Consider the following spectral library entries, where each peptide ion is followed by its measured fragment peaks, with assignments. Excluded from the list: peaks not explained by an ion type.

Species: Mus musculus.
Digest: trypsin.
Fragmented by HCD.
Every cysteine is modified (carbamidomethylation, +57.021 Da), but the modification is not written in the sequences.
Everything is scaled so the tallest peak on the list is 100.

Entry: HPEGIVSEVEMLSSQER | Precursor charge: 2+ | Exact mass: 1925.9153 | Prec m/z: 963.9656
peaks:
- (175.119 20) (y1)
- (199.108 5) (internal-PE-28)
- (227.102 7) (internal-PE)
- (235.119 63) (b2)
- (284.125 11) (internal-PEG)
- (346.151 77) (b3-18)
- (397.209 10) (internal-PEGI)
- (606.284 9) (y5)
- (719.369 5) (y6)
- (850.410 10) (y7)
- (895.437 8) (y16^2+)
- (954.960 100) (precursor-18^2+)
- (979.452 11) (y8)
- (1078.524 13) (y9)
- (1207.567 8) (y10)
- (1294.597 33) (y11)
- (1393.665 25) (y12)
- (1563.769 56) (y14)
- (1674.792 6) (y15-18)
- (1692.814 32) (y15)
- (1789.868 12) (y16)
Certainty: near certain, 99%

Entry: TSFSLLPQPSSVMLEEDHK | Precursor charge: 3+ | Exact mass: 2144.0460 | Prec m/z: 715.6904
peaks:
- (161.092 20) (a2)
- (171.076 11) (b2-18)
- (173.129 25) (internal-SL-28)
- (183.150 10) (internal-LP-28)
- (185.092 6) (internal-PS)
- (189.087 26) (b2)
- (198.124 23) (internal-PQ-28)
- (201.124 22) (internal-SL)
- (207.113 11) (internal-SF-28)
- (211.144 7) (internal-LP)
- (217.099 6) (internal-SF-18)
- (226.119 100) (internal-PQ)
- (235.108 12) (internal-SF)
- (284.173 25) (y2)
- (318.145 23) (b3-18)
- (330.182 21) (internal-FSL-18)
- (348.192 8) (internal-FSL)
- (371.193 6) (internal-PSSV)
- (399.196 6) (y3)
- (405.177 14) (b4-18)
- (423.188 6) (b4)
- (518.263 9) (b5-18)
- (528.242 11) (y4)
- (631.349 6) (b6-18)
- (636.301 18) (y11^2+)
- (657.284 13) (y5)
- (691.324 6) (y12-18^2+)
- (691.823 9) (y12-17^2+)
- (748.858 12) (y13^2+)
- (770.368 16) (y6)
- (1087.513 11) (y9)
- (1174.543 8) (y10)
- (1253.584 17) (y11-18)
- (1271.597 100) (y11)
- (1496.709 14) (y13)
Certainty: near certain, 99%

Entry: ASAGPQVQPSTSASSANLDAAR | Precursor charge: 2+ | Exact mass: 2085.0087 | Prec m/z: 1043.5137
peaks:
- (175.119 4) (y1)
- (226.119 16) (internal-PQ)
- (283.140 8) (internal-GPQ)
- (287.134 2) (b4)
- (317.193 16) (y3)
- (325.187 6) (internal-PQV)
- (354.176 5) (internal-AGPQ)
- (382.208 5) (internal-GPQV)
- (432.224 3) (y4)
- (453.246 11) (internal-PQVQ)
- (494.236 5) (b6-18)
- (495.222 2) (b6-17)
- (512.243 6) (b6)
- (583.321 4) (a7)
- (593.305 6) (b7-18)
- (594.298 3) (b7-17)
- (611.315 10) (b7)
- (659.346 3) (y6)
- (721.364 4) (b8-18)
- (722.353 4) (b8-17)
- (729.352 2) (y15-18^2+)
- (730.381 3) (y7)
- (739.375 5) (b8)
- (817.418 3) (y8)
- (900.457 3) (y18^2+)
- (904.448 5) (y9)
- (975.484 4) (y10)
- (1062.514 6) (y11)
- (1163.567 4) (y12)
- (1250.594 5) (y13)
- (1329.640 5) (y14-18)
- (1347.651 100) (y14)
- (1457.711 5) (y15-18)
- (1458.689 17) (y15-17)
- (1475.711 25) (y15)
- (1574.782 10) (y16)
Certainty: near certain, 99%

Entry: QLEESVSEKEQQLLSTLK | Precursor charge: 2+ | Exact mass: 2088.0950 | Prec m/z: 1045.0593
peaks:
- (147.113 52) (y1)
- (214.155 24) (a2)
- (242.150 20) (b2)
- (260.196 18) (y2)
- (353.183 18) (b3-18)
- (354.167 21) (b3-17)
- (361.244 17) (y3)
- (372.176 39) (internal-LEE)
- (448.279 36) (y4)
- (482.224 20) (b4-18)
- (561.363 22) (y5)
- (924.477 17) (y16^2+)
- (1036.056 41) (precursor-18^2+)
- (1036.546 100) (precursor-17^2+)
- (1059.620 20) (y9)
- (1187.709 23) (y10)
- (1403.775 50) (y12)
- (1589.859 20) (y14)
Certainty: near certain, 99%

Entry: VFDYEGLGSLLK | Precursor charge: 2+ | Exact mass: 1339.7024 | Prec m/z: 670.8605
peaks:
- (102.055 4) (imm E)
- (120.081 100) (imm F)
- (129.102 15) (y1-18)
- (130.087 7) (y1-17)
- (136.076 24) (imm Y)
- (147.113 16) (y1)
- (171.113 3) (internal-GL)
- (173.129 10) (internal-SL-28)
- (199.181 12) (internal-LL-28)
- (201.123 9) (internal-SL)
- (219.149 79) (a2)
- (227.175 6) (internal-LL)
- (235.107 5) (internal-FD-28)
- (240.134 6) (internal-LGS-18)
- (247.144 22) (b2)
- (251.103 12) (internal-DY-28)
- (258.145 6) (internal-LGS)
- (260.197 11) (y2)
- (263.103 12) (internal-FD)
- (265.119 3) (internal-YE-28)
- (279.098 7) (internal-DY)
- (293.113 6) (internal-YE)
- (350.135 3) (internal-YEG)
- (362.171 23) (b3)
- (371.231 3) (internal-LGSL)
- (373.281 6) (y3)
- (408.142 4) (internal-DYE)
- (460.313 8) (y4)
- (465.161 4) (internal-DYEG)
- (517.336 16) (y5)
- (630.421 4) (y6)
- (687.441 28) (y7)
- (798.474 5) (y8-18)
- (816.484 16) (y8)
- (979.548 17) (y9)
- (1076.570 3) (y10-18)
- (1094.575 27) (y10)
- (1241.648 5) (y11)
Certainty: near certain, 99%

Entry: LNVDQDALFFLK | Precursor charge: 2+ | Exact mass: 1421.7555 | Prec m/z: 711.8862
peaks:
- (101.071 13) (imm Q)
- (120.081 47) (imm F)
- (129.103 26) (y1-18)
- (130.087 15) (y1-17)
- (147.113 28) (y1)
- (200.140 40) (a2)
- (211.108 22) (b2-17)
- (228.134 100) (b2)
- (260.197 15) (y2)
- (300.154 7) (internal-DAL)
- (407.266 18) (y3)
- (430.157 8) (internal-DQDA)
- (554.336 18) (y4)
- (738.457 10) (y6)
- (853.485 10) (y7)
- (964.514 7) (y8-17)
- (981.541 7) (y8)
- (1096.572 20) (y9)
- (1195.640 10) (y10)
Certainty: near certain, 99%